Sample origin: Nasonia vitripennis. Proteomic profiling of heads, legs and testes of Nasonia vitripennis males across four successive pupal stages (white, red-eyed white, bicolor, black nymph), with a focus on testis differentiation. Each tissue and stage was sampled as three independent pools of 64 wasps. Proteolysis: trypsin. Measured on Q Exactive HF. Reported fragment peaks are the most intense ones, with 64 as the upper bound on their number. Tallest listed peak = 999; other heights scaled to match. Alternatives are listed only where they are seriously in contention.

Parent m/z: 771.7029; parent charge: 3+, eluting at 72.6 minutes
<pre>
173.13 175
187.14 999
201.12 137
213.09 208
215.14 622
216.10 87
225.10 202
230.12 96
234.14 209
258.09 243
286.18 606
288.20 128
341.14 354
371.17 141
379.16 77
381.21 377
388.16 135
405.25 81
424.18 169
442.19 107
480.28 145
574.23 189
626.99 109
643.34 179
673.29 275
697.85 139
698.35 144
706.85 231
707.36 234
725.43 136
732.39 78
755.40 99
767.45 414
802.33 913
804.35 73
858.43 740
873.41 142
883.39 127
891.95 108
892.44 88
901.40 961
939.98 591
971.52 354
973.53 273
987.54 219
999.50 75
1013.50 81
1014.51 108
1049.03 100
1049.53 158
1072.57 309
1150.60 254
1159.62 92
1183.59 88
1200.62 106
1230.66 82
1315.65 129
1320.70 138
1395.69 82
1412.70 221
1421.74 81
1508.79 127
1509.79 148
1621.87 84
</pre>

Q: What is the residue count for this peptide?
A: Its length is 20 residues.

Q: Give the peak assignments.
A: [(234.14, "y2"), (381.21, "y3"), (480.28, "y4"), (643.34, "y5"), (858.43, "y7"), (971.52, "y8"), (1072.57, "y9"), (1200.62, "y10"), (1315.65, "y11"), (1412.70, "y12"), (706.85, "y12^2+"), (225.10, "b2"), (388.16, "b3"), (574.23, "b5"), (673.29, "b6"), (802.33, "b7"), (901.40, "b8"), (1183.59, "y10-NH3"), (697.85, "y12-H2O^2+"), (698.35, "y12-NH3^2+"), (883.39, "b8-H2O"), (873.41, "a8"), (173.13, "internal LS-CO"), (201.12, "internal LS"), (213.09, "internal PD"), (216.10, "internal SQ"), (341.14, "internal PDQ"), (379.16, "internal SQY"), (442.19, "internal PDQT"), (707.36, "y12^2+ 13C")]

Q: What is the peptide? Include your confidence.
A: SHYGEVEVPDQTLSQYVFSK
Match probability: 99%
Likely also present: TIAFPC[Carbamidomethyl]ISTGIYGYPQRPAAK (3+, m/z 771.07): b2 215.14, b3 286.18, y7 767.45, y9 987.54, y10 1150.60, y12 1320.70, y13 1421.74, y15 1621.87